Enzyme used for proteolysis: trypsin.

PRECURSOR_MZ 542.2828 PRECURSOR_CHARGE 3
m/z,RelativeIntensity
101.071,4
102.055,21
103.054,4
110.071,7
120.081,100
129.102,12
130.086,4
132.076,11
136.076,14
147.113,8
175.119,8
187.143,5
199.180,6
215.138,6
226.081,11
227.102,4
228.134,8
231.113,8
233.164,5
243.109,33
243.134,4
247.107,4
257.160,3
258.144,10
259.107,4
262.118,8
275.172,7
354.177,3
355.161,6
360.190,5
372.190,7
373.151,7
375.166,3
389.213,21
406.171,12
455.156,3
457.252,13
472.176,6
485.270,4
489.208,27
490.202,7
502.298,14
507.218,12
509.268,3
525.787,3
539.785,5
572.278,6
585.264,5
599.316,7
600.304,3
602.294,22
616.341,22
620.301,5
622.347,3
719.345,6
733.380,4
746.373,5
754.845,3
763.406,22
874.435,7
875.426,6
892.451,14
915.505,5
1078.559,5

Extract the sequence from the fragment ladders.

Precursor m/z 542.2828 at 3+ works out to 1623.827 Da neutral mass.

y-ion ladder, read starting at the C-terminus, from H2O plus a proton (19.018):
y1 147.113: +128.095 = K
y2 275.172: +128.059 = Q
y3 389.213: +114.041 = N
y4 502.298: +113.085 = L/I
y5 616.341: +114.043 = N
y6 763.406: +147.065 = F
y7 892.451: +129.045 = E
Intact peptide (MH+) less the final y ion: 732.38 = a gap of unknown composition

b ions: N-terminus first, starting mass one proton (1.007):
b2 243.109: +242.102 = maybe N + Q; order not shown
b3 406.171: +163.062 = Y
b4 507.218: +101.047 = T
b5 620.301: +113.083 = L/I
b6 733.380: +113.079 = L/I

These steps get as far as [242.102]YTLLEFNLNQK, leaving the gaps open. Read L as L or I.

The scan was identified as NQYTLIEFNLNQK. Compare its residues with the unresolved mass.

242.102: NQ, 242.102 by calculation
Peptide mass: 1623.826 Da (calculated).

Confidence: near certain, 99%
Peaks accounted for: y1 at 147.113 | y2 at 275.172 | y3 at 389.213 | y4 at 502.298 | y5 at 616.341 | y6 at 763.406 | y7 at 892.451 | b2 at 243.109 | b3 at 406.171 | b4 at 507.218 | b5 at 620.301 | b6 at 733.380 | y1-H2O at 129.102 | y1-NH3 at 130.086 | y2-H2O at 257.160 | y2-NH3 at 258.144 | y3-NH3 at 372.190 | y4-NH3 at 485.270 | y5-NH3 at 599.316 | y6-NH3 at 746.373 | y7-H2O at 874.435 | y7-NH3 at 875.426 | b2-NH3 at 226.081 | b4-H2O at 489.208 | b5-H2O at 602.294 | int. TL-CO at 187.143 | int. TL at 215.138 | int. NL at 228.134 | int. IE at 243.134 | int. FN at 262.118 | imm(Q) at 101.071 | imm(E) at 102.055 | imm(F) at 120.081 | imm(Y) at 136.076
Probably mixed in: ILHSHLVDYFPEFDGPQR, charge 4, m/z 543.27; its peaks: y1 at 175.119 | y4 at 457.252 | y5 at 572.278 | y6 at 719.345 | b8 at 915.505 | b9 at 1078.559